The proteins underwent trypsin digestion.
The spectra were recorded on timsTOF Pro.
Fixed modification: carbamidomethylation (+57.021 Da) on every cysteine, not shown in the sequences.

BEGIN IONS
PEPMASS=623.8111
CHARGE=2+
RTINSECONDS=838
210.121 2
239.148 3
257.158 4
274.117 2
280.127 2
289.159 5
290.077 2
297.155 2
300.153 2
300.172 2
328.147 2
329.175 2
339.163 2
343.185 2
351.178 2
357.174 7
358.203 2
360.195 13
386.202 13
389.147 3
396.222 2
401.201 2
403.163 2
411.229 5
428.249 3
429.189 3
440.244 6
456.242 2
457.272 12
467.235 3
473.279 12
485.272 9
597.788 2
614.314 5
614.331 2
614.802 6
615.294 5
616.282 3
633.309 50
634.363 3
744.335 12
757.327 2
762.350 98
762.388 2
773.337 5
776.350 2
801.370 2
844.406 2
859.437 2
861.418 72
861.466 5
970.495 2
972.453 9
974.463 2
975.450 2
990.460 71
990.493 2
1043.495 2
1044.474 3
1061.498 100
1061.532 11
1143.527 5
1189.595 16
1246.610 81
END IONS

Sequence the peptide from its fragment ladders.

Precursor neutral mass is 1245.608 Da (m/z 623.8111, charge state 2+).

y ions read from the C-terminal end; the starting point is water plus a proton (19.018):
y ion 289.159: +270.141 = possibly N + R
y ion 360.195: +71.036 = A
y ion 473.279: +113.084 = L/I
y ion 633.309: +160.030 = C(+57.02)
y ion 762.350: +129.041 = E
y ion 861.418: +99.068 = V
y ion 990.460: +129.042 = E
y ion 1061.498: +71.038 = A
y ion 1189.595: +128.097 = K
From the last y ion to the whole peptide (MH+): 57.02 = G

b ions read from the N-terminal end; the starting point is a proton (1.007):
b ion 257.158: +256.151 = possibly K + Q
b ion 386.202: +129.044 = E
b ion 485.272: +99.070 = V
b ion 614.314: +129.042 = E

Putting the steps together: GKAEVECLA<270.141>. This is not a full sequence. L is written for L/I.

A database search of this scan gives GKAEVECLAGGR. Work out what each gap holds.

Gap 270.141 -> GGR (270.144)
The whole peptide comes to 1245.614 Da, against 1245.608 measured.

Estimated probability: 99%
Peak labels: 1061.498 (y10); 762.350 (y7); 1246.610 (precursor); 861.418 (y8); 990.460 (y9); 633.309 (y6); 1189.595 (y11); 386.202 (b4); 360.195 (y4); 744.335 (y7-H2O); 457.272 (a5); 473.279 (y5); 485.272 (b5); 972.453 (y9-H2O); 614.802 (precursor-H2O++); 614.314 (b6); 615.294 (precursor-NH3++); 289.159 (y3); 257.158 (b3); 239.148 (b3-H2O); 428.249 (internal KAEV); 389.147 (internal VEC); 1044.474 (y10-NH3); 616.282 (y6-NH3); 358.203 (a4); 1043.495 (y10-H2O); 274.117 (internal CL); 403.163 (internal ECL); 290.077 (internal EC); 300.153 (internal AEV); 844.406 (y8-NH3); 757.327 (b7-NH3)